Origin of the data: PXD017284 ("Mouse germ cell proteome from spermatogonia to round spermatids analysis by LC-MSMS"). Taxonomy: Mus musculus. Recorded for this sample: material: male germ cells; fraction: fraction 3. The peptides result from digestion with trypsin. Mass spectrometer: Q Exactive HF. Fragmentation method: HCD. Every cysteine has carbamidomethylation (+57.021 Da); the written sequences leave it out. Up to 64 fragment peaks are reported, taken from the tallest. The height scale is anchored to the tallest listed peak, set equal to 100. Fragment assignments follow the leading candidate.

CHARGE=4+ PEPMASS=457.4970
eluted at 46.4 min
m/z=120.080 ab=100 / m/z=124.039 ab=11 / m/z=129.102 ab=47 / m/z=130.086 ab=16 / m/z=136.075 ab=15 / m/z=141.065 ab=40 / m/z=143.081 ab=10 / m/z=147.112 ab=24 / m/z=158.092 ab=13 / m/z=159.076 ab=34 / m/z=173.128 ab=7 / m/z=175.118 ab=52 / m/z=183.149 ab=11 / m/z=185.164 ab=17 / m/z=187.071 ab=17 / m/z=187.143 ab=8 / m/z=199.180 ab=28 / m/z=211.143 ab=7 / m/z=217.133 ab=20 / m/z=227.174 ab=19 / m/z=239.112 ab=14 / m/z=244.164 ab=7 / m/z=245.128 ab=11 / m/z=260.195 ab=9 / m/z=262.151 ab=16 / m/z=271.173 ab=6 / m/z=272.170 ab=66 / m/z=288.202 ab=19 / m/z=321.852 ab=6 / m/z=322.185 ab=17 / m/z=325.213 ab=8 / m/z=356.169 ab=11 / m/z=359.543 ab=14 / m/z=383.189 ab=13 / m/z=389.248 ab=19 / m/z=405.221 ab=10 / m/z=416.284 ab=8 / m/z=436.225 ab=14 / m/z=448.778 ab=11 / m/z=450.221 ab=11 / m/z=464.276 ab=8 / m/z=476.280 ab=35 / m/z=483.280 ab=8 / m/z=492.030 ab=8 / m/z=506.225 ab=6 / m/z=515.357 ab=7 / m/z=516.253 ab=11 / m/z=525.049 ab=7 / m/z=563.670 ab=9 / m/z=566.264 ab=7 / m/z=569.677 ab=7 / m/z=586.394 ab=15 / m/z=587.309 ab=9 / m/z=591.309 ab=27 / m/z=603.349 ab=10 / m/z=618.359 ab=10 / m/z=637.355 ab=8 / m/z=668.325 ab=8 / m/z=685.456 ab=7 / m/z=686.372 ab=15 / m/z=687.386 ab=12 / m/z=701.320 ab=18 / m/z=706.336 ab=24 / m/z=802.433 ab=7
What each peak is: 175.118: y(1) +R, 288.202: y(2) +L, 389.248: y(3) +T, 476.280: y(4) +S, 591.309: y(5) +D, 706.336: y(6) +D, 271.173: b(3) +KAA, 158.092: y(1)-NH3, 587.309: y(10)-H2O 2+, 120.080: imm. F
Leading candidate: KAADHLKPFLDDSTLR [90%]
Modified residues: none
Explained intensity: 28%
Bond coverage: 7 of 15
Taxon: Mus musculus
Measured neutral mass: 1825.959 Da
Order not shown by the fragments: K1-A3, D4-L10